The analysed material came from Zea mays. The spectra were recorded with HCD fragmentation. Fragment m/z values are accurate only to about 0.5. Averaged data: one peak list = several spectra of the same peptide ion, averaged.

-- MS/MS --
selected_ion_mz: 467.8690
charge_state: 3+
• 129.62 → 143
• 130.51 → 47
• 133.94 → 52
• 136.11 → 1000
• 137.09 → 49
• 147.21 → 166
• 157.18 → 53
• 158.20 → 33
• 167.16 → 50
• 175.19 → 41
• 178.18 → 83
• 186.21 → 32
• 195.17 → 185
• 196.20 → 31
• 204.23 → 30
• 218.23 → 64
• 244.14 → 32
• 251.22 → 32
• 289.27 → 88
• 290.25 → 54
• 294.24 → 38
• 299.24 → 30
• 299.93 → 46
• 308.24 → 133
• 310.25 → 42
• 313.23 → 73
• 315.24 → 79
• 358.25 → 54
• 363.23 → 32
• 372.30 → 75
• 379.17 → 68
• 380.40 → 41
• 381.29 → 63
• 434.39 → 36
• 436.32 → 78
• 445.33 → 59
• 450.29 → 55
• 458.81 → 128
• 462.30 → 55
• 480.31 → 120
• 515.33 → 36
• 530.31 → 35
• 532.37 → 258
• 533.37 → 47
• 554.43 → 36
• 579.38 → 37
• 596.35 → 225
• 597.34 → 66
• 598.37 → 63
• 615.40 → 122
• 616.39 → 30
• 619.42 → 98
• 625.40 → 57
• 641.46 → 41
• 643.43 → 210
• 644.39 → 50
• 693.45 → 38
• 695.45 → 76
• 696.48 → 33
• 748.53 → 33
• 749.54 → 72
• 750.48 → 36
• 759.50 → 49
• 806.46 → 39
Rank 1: GHLGDYYC[Carbamidomethyl]M[Oxidation]AAK
Assignment confidence: high
Other candidates: none
PTMs: carbamidomethylation on C8 and oxidation on M9 | Theoretical neutral mass: 1400.5853 Da | Intensity explained: 53% | Cleavages seen: 9 of 11 | Order not fixed by the main ion series: G1-H2, G4-D5
Peak identities:
Imm-Y	136.11
y(1)+	147.21
a(2)+	167.16
b(2)-NH3+	178.18
b(2)+	195.17
y(2)+	218.23
y(3)+	289.27
b(3)+	308.24
y(4)+	436.32
b(5)+	480.31
y(5)+	596.35
y(5)+ M+1	597.34
a(6)+	615.40
b(11)-H2O++	619.42
b(6)-H2O+	625.40
b(6)+	643.43
b(6)+ M+1	644.39
b(7)+	806.46